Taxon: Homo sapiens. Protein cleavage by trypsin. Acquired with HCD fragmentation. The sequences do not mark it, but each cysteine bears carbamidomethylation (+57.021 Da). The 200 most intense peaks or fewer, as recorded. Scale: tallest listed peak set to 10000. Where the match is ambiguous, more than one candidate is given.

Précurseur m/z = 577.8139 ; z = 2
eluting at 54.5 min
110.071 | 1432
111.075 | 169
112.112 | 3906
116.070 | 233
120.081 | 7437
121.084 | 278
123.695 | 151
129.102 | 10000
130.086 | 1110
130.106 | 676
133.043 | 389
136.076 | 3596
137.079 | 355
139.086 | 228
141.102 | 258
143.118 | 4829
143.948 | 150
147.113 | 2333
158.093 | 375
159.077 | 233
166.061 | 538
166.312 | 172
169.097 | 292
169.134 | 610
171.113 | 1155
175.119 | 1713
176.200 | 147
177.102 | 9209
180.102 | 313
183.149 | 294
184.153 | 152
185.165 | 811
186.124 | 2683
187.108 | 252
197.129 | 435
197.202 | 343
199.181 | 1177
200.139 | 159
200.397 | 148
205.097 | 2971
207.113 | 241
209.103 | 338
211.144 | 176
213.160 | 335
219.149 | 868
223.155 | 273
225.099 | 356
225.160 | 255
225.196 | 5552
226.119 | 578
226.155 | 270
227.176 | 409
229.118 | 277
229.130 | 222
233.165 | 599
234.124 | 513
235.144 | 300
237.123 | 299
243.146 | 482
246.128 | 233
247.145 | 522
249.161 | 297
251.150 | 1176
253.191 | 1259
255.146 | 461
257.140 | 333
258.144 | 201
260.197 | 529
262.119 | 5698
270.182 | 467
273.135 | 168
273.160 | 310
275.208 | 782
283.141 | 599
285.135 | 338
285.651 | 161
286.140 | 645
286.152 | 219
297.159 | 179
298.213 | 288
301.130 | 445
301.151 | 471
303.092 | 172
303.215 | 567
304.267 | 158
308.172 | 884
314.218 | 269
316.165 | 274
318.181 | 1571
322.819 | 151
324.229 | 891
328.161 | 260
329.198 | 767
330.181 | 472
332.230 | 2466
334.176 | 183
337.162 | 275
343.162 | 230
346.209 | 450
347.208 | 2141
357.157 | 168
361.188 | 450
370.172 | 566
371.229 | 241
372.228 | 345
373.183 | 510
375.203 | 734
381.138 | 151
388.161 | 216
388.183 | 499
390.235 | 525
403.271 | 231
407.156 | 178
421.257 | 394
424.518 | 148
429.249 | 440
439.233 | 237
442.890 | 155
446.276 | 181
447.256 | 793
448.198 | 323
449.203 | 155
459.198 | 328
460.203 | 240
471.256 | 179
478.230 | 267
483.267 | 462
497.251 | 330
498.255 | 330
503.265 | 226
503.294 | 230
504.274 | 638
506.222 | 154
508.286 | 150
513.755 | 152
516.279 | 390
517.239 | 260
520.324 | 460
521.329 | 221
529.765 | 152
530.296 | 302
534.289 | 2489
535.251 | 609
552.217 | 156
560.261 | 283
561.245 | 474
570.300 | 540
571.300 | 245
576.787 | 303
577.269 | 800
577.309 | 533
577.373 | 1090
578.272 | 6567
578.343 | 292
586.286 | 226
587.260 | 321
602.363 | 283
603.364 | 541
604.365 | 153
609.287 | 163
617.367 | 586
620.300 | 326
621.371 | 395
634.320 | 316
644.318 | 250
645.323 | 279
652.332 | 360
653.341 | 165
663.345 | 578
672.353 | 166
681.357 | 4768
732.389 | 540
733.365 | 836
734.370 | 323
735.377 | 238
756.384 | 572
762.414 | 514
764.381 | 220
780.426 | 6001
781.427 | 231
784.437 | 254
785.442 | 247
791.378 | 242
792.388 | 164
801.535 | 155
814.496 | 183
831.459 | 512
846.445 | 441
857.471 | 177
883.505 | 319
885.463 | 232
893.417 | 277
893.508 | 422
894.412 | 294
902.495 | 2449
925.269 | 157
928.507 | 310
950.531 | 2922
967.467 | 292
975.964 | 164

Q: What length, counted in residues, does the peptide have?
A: 11 residues.

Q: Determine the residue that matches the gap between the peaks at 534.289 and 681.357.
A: A difference of 147.068 is observed; it matches phenylalanine (F), residue mass 147.068.

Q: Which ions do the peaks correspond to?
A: 147.11 [y1], 275.21 [y2], 332.23 [y3], 447.26 [y4], 534.29 [y5], 681.36 [y6], 780.43 [y7], 893.51 [y8], 950.53 [y9], 205.10 [b2], 262.12 [b3], 375.20 [b4], 129.10 [y1-H2O], 130.09 [y1-NH3], 314.22 [y3-H2O], 429.25 [y4-H2O], 516.28 [y5-H2O], 663.35 [y6-H2O], 762.41 [y7-H2O], 177.10 [a2], 234.12 [a3], 347.21 [a4], 143.12 [internal-GI-CO], 171.11 [internal-GI], 185.17 [internal-IV-CO], 186.12 [internal-GK], 213.16 [internal-IV], 219.15 [internal-VF-CO], 247.15 [internal-VF], 270.18 [internal-GIV], 301.15 [internal-N[Deamidated]GK], 316.17 [internal-VFS-H2O], 318.18 [internal-FGI], 334.18 [internal-VFS], 388.18 [internal-SN[Deamidated]GK], 407.16 [internal-FSN[Deamidated]G], 449.20 [internal-VFSN[Deamidated]], 120.08 [F immonium], 121.08 [F immonium isotope], 130.11 [y1-H2O isotope], 781.43 [y7 isotope]

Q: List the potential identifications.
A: GFGIVFSN[Deamidated]GKK (very high, 99%)

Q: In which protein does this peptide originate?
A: Cytochrome P450 2C9 (CYP2C9, P11712), residues 109 to 119.